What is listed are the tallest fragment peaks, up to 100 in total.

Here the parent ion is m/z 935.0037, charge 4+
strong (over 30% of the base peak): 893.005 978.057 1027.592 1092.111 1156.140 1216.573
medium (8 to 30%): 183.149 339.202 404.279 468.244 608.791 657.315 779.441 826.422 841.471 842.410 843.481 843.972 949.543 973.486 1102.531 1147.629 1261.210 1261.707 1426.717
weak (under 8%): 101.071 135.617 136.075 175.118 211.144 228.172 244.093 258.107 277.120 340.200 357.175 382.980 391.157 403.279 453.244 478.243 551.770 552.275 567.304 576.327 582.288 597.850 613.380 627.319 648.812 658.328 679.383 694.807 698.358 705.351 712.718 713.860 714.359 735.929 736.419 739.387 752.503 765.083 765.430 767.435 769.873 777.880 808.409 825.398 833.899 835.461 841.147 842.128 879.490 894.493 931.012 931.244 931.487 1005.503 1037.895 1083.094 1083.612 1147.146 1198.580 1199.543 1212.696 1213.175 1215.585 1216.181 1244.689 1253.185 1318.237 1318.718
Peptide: (itraq8)-VGDYSFENPLQEVGLVQSLYASLRPPGIVER 0.99
Chemical formula: C162[13C]7H266N43[15N]O51; Precursor error: +2.1 ppm; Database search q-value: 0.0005; Protein: SSD domain-containing protein (PTTT1_LOCUS11519, A0A8J9SRL6); Location: 489-519; Species: Phaeodactylum tricornutum
Labelled peaks: imm. Q at 101.071 | imm. Y at 136.075 | y1+ at 175.118 | int. PL-CO at 183.149 | int. PL at 211.144 | int. EN at 244.093 | int. QE at 258.107 | int. FE at 277.120 | int. PLQ at 339.202 | int. QEV at 357.175 | b1+ at 404.279 | int. NPLQ at 453.244 | int. PLQE at 468.244 | b3+ at 576.327 | y11++ at 597.850 | y12++ at 679.383 | y13++ at 735.929 | b4+ at 739.387 | y7+ at 767.435 | y14++ at 779.441 | b5-H2O+ at 808.409 | b5+ at 826.422 | y23+++ at 841.147 | y15++ at 843.481 | y16++ at 893.005 | y17++ at 949.543 | b6+ at 973.486 | y18++ at 978.057 | y19++ at 1027.592 | y20-H2O++ at 1083.094 | y20-NH3++ at 1083.612 | y20++ at 1092.111 | b7+ at 1102.531 | y21-H2O++ at 1147.146 | y21-NH3++ at 1147.629 | y21++ at 1156.140 | b8-H2O+ at 1198.580 | b8-NH3+ at 1199.543 | y22++ at 1212.696 | b8+ at 1216.573 | y23++ at 1261.210 | y23++ M+1 at 1261.707 | y24++ at 1318.237 | b10+ at 1426.717

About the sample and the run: The sample is from Phaeodactylum tricornutum. Experimental condition: material: cells. Proteolysis was carried out with trypsin. The peptides were measured on LTQ Orbitrap Velos.